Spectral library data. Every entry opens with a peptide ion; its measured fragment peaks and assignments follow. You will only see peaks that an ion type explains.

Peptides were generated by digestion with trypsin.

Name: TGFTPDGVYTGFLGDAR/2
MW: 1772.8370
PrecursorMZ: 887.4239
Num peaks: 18
288.13 19 b3-H2O
306.14 60 b3
361.18 29 y3
389.18 53 b4-H2O
407.19 239 b4
504.24 39 b5
531.28 38 y5
633.28 16 PDGVYT internal
678.36 28 y6
734.85 45 y14²⁺
735.36 78 y7
775.36 64 b8
808.38 21 y15²⁺
836.42 17 y8
920.41 34 b9-H2O
999.49 54 y9
1367.65 357 y13
1773.84 999 precursor
P(correct): 0.99

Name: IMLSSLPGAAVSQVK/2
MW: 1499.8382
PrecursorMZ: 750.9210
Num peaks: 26
217.13 53 a2
358.22 26 b3
396.22 25 PGAAV internal
401.23 63 LSSL internal
417.25 14 a4
419.19 24 MLSS internal
427.23 38 b4-H2O
445.24 28 b4
461.27 61 y4
514.26 276 b5-H2O
532.27 187 b5
560.34 17 y5
617.36 79 a6
627.35 187 b6-H2O
628.86 68 y13²⁺
631.37 80 y6
645.36 175 b6
702.42 20 y7
742.40 24 y8-NH3
759.43 74 y8
856.48 999 y9
969.56 54 y10
1056.60 37 y11
1125.62 18 y12-H2O
1143.64 75 y12
1256.72 15 y13
P(correct): 0.99